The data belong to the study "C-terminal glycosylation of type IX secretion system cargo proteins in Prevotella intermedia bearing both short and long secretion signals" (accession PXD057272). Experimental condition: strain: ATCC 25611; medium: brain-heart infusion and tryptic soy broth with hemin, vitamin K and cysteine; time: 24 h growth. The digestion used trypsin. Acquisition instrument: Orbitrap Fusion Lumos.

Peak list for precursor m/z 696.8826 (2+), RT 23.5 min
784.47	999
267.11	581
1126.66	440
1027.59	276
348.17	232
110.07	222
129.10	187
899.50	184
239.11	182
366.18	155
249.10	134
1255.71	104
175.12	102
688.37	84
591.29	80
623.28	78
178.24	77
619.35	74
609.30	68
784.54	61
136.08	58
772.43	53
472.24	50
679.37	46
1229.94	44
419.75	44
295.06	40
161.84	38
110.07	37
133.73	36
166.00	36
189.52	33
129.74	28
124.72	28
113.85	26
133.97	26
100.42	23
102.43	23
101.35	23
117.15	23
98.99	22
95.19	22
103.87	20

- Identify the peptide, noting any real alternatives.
  #1 HEVKDPTLLANR (0.99)

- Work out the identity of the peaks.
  [(110.07, "immonium H"), (175.12, "y1"), (239.11, "a2"), (249.10, "b2-H2O"), (267.11, "b2"), (348.17, "b3-H2O"), (366.18, "b3"), (472.24, "EVKD internal"), (591.29, "b5-H2O"), (609.30, "b5"), (619.35, "y11-H2O++"), (688.37, "parent-NH3++"), (784.47, "y7"), (899.50, "y8"), (1027.59, "y9"), (1126.66, "y10"), (1255.71, "y11")]

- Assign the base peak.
  Identity of m/z 784.47: y7 - the last 7 residues (PTLLANR), charge 1+.